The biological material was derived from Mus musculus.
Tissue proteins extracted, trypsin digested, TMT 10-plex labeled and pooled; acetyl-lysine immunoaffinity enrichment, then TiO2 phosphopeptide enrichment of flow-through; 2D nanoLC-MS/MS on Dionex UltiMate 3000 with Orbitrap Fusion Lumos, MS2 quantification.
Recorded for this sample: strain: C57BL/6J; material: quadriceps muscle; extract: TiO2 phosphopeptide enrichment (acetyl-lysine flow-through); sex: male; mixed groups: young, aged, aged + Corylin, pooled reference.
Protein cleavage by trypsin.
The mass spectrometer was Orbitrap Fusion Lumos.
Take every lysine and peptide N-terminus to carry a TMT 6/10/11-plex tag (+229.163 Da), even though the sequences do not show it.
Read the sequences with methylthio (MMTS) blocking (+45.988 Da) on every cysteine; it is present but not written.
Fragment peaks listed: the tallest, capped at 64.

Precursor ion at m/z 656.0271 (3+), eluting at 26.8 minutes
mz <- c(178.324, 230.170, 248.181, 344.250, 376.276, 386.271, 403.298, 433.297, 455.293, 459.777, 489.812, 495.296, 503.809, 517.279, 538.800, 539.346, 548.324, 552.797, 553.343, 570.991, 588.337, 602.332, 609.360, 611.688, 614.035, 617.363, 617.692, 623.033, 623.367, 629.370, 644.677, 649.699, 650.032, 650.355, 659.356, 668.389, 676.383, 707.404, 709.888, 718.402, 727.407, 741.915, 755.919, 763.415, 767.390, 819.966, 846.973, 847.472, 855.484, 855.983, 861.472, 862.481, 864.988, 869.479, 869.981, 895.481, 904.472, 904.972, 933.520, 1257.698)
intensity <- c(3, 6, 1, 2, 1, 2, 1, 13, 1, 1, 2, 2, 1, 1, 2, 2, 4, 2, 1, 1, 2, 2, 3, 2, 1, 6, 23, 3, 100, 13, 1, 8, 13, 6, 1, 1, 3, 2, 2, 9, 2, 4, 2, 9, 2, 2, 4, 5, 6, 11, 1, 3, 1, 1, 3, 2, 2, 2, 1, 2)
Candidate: RS[Phospho]RPLNAVSQDGK
Estimated confidence: very high
Mods: phosphorylation on S2; Precursor error: +1.6 ppm; Measured neutral mass: 1965.059 Da; Stretches of unproven order: P4-N6
Marked peaks: 230.170 = intact tag; 376.276 = y1; 386.271 = b1; 433.297 = y2; 455.293 = b2-H3PO4; 495.296 = int. PLNAV; 503.809 = b7-H3PO4++; 517.279 = b6++; 548.324 = y3; 552.797 = b7++; 553.343 = b8-H3PO4++; 602.332 = b8++; 623.367 = precursor-H3PO4+++; 650.355 = precursor-NH3+++; 659.356 = y4-NH3; 676.383 = y4; 707.404 = y11++; 718.402 = b11-H3PO4++; 741.915 = y12-H3PO4++; 763.415 = y5; 767.390 = b11++; 862.481 = y6; 933.520 = y7; 1257.698 = y10